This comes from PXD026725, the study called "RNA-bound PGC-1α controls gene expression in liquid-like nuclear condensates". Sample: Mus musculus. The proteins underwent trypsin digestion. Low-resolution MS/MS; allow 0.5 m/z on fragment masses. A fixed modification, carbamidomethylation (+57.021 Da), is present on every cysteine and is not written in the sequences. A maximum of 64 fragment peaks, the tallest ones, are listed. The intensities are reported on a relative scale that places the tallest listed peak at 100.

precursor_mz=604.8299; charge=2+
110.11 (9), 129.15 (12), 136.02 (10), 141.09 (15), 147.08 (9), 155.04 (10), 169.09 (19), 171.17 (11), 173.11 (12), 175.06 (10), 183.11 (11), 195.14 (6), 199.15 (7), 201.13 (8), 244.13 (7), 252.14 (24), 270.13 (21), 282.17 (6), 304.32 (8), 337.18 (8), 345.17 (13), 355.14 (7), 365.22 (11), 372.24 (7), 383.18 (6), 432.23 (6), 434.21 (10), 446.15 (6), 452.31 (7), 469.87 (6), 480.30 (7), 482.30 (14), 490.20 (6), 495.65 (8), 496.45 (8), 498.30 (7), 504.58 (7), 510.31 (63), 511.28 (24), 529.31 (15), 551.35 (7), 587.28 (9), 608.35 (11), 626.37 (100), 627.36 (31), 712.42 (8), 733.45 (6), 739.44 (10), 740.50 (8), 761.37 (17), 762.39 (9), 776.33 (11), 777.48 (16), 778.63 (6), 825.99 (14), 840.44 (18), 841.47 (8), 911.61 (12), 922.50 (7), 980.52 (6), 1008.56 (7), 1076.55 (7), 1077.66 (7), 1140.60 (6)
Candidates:
* EAPATLPPSPTK (99%)
Modified residues: none; Share of listed intensity explained: 41%; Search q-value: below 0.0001; Protein match: Nascent polypeptide-associated complex subunit alpha, muscle-specific form (Naca, P70670); Protein positions: 1571-1582; Species: Mus musculus; Precursor neutral mass: 1207.645 Da
Marked peaks:
m/z 626.37: y6
m/z 627.36: y6 isotope
m/z 270.13: a3
m/z 840.44: y8
m/z 777.48: b8
m/z 529.31: y5
m/z 345.17: y3
m/z 173.11: a2
m/z 129.15: y1-H2O
m/z 911.61: y9
m/z 608.35: y6-H2O
m/z 183.11: b2-H2O
m/z 739.44: y7
m/z 147.08: y1
m/z 841.47: y8 isotope
m/z 201.13: b2
m/z 1008.56: y10
m/z 452.31: b5-H2O
m/z 432.23: y4
m/z 778.63: b8 isotope